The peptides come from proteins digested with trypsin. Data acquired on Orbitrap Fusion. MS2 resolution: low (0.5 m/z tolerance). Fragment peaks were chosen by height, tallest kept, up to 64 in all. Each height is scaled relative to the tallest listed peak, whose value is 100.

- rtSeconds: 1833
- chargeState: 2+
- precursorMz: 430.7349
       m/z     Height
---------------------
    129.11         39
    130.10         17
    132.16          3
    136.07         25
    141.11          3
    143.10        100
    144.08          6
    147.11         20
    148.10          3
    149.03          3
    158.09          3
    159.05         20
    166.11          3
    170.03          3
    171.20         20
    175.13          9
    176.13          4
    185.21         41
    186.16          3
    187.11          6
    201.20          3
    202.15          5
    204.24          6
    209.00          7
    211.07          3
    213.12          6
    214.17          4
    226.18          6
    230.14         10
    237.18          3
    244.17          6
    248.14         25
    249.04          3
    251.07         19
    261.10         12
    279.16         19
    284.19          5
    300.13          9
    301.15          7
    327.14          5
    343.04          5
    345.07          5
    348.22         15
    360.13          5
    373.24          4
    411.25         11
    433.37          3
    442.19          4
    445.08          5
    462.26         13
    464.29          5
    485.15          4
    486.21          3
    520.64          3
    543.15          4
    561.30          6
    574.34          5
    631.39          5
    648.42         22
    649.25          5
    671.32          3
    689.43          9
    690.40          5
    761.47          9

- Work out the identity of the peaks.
  129.11 -> y1-H2O | 147.11 -> y1 | 159.05 -> immonium W | 185.21 -> a2 | 213.12 -> b2 | 244.17 -> y2-NH3 | 261.10 -> y2 | 348.22 -> y3 | 462.26 -> y4 | 631.39 -> y5-NH3 | 648.42 -> y5 | 649.25 -> y5 13C | 761.47 -> y6

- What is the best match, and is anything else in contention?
  VLWNSNK - very high

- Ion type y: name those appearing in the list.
  y1, y2, y3, y4, y5 and y6.

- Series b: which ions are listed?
  b2.

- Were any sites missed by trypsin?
  Count: 0.